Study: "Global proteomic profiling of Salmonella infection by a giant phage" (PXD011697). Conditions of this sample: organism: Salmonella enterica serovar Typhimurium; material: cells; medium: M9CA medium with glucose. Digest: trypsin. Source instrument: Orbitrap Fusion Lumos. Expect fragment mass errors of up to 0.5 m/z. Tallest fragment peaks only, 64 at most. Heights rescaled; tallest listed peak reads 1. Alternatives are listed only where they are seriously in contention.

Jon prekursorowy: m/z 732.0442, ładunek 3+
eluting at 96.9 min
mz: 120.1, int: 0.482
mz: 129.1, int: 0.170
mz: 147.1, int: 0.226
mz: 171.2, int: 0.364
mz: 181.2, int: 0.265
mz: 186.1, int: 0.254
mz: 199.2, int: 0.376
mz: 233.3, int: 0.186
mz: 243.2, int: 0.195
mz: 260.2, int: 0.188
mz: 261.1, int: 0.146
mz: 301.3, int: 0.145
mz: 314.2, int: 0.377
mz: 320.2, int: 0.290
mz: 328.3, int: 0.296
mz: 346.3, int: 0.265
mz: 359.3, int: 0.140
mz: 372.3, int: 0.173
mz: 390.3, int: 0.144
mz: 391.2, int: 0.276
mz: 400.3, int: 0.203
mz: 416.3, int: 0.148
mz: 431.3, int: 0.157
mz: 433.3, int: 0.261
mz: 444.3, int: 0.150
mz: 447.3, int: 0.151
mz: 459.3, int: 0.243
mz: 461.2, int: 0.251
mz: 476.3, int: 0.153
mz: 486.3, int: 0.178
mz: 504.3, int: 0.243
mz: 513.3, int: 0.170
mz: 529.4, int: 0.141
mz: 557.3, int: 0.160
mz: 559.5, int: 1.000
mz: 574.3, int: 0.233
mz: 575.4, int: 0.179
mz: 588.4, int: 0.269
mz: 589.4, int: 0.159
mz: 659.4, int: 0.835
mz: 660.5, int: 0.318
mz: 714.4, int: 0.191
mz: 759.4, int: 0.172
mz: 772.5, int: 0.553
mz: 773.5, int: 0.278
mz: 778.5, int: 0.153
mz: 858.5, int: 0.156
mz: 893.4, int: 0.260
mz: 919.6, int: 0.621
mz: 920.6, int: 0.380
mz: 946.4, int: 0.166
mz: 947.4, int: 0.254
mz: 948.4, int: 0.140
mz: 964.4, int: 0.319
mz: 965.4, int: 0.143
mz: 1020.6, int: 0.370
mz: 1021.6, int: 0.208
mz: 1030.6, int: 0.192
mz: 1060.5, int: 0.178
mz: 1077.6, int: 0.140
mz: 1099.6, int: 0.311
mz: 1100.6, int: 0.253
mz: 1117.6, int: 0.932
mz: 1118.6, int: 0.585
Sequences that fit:
#1 ANQFLGM(ox)DALPTFIANDVIK	0.99
Molecular formula: C99H156N24O30S; Calculated monoisotopic mass: 2193.1140 Da; Error: -1.5 ppm; Explained intensity: 63%; Bonds covered: 16 of 19; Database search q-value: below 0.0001
What each peak is:
559.5: y10^2
1117.6: y10
659.4: y6
919.6: y8
1118.6: y10 iso1
772.5: y7
120.1: immonium F
920.6: y8 iso1
314.2: b3
1020.6: y9
964.4: b9
660.5: y6 iso1
773.5: y7 iso1
588.4: y5
433.3: a4
893.4: b8
186.1: b2
947.4: b9-NH3
461.2: b4
574.3: b5
147.1: y1
1021.6: y9 iso1
243.2: y2-NH3
260.2: y2
759.4: b14-H2O^2
129.1: y1-H2O
946.4: b9-H2O
557.3: b5-NH3
778.5: b7
965.4: b9 iso1
948.4: b9-NH3 iso1
1077.6: b10
359.3: y3